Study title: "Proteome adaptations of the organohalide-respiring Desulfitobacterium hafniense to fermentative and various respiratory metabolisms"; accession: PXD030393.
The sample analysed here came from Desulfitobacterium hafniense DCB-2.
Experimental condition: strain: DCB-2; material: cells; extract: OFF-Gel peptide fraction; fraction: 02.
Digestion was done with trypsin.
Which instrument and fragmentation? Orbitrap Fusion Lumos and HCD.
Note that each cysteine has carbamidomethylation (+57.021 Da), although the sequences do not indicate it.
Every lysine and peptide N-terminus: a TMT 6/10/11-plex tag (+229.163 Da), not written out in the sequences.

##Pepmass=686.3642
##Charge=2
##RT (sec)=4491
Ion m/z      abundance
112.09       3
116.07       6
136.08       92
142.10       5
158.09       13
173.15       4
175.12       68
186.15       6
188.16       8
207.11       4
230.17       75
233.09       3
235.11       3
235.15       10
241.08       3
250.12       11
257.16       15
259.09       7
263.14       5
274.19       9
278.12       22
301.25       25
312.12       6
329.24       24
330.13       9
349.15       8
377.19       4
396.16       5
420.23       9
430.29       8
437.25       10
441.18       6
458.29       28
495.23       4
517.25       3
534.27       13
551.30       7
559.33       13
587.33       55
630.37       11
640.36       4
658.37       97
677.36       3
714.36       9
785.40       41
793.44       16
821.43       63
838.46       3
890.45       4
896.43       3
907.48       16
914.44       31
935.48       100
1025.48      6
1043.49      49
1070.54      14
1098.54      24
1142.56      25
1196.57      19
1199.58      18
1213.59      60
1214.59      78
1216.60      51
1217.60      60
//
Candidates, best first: {"VEEAYNYVR": 0.99}
PTMs: only the fixed ones | Monoisotopic mass: 1370.7033 Da | Precursor mass error: +7.7 ppm | Bond coverage: 8 of 8 | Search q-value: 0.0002 | Protein: Small ribosomal subunit protein uS2 (rpsB, B8FRG5) | Measured neutral mass: 1370.714 Da | Order not fixed by the main ion series: none
What each peak is: 935.48 (b6), 658.37 (b4), 136.08 (immonium Y), 230.17 (whole tag), 175.12 (y1), 821.43 (b5), 587.33 (b3), 1043.49 (y8), 785.40 (y6), 914.44 (y7), 458.29 (b2), 301.25 (a1), 329.24 (b1), 1098.54 (b7), 278.12 (int(YN)), 793.44 (a5), 907.48 (a6), 257.16 (y2-NH3), 1070.54 (a7), 534.27 (y4-NH3), 559.33 (a3), 158.09 (y1-NH3), 630.37 (a4), 250.12 (int(YN-CO)), 235.15 (int(YV-CO)), 437.25 (y3), 330.13 (int(EEA)), 274.19 (y2), 420.23 (y3-NH3), 714.36 (y5), 349.15 (int(AYN)), 430.29 (a2), 259.09 (int(EE)), 551.30 (y4), 312.12 (int(EEA-H2O)), 441.18 (int(YNY)), 1025.48 (y8-H2O), 263.14 (int(YV)), 377.19 (int(NYV)), 207.11 (int(AY-CO)), 640.36 (b4-H2O), 241.08 (int(EE-H2O)), 677.36 (p-H2O(2+)), 235.11 (int(AY)), 112.09 (immonium R-NH3), 896.43 (y7-H2O)